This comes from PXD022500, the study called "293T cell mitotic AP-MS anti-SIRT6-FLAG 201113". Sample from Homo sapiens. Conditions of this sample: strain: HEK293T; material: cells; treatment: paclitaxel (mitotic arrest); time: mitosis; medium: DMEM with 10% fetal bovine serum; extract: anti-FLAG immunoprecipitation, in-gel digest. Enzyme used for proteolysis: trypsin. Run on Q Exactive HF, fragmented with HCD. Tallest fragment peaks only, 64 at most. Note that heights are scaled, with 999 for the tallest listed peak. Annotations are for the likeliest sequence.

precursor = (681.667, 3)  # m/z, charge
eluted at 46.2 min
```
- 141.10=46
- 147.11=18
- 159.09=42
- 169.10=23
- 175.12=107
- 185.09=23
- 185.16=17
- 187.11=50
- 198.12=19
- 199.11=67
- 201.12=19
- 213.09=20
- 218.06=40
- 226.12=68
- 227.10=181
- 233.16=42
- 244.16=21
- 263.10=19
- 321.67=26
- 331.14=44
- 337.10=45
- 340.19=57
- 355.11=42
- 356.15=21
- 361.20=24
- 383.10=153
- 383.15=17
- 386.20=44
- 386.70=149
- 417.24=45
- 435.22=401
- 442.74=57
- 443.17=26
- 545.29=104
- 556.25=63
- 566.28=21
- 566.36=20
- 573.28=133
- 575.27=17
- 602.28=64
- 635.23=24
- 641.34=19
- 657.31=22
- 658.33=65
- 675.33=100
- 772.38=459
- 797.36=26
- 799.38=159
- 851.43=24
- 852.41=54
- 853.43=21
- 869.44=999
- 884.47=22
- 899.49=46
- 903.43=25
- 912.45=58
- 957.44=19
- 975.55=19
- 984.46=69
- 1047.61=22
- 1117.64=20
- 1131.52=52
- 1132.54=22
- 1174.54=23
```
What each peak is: y1 (175.12); internal-DP-CO (185.09); internal-PE-CO (199.11); internal-DP (213.09); internal-C[Carbamidomethyl]G (218.06); b2-NH3 (226.12); internal-PE (227.10); internal-FD (263.10); internal-C[Carbamidomethyl]GL (331.14); internal-LPE (340.19); internal-PEE (356.15); y6^2+ (386.70); y3 (417.24); y7^2+ (435.22); b4-NH3 (443.17); a5 (545.29); b5-NH3 (556.25); y9^2+ (566.28); b5 (573.28); internal-PEIFD (602.28); y5-H2O (657.31); y5 (675.33); y6 (772.38); b7 (799.38); y7-H2O (851.43); y7-NH3 (852.41); y7 (869.44); a8 (884.47); b8 (912.45); y8 (984.46); y9 (1131.52); b10 (1174.54)
Interpretation: [Carbamidomethyl]-GKC[Carbamidomethyl]GLPEIFDPPEELER [70%] / GK[Carbamidomethyl]C[Carbamidomethyl]GLPEIFDPPEELER [5%]
The site of the modification is ambiguous.
Neutral mass: 2041.979 Da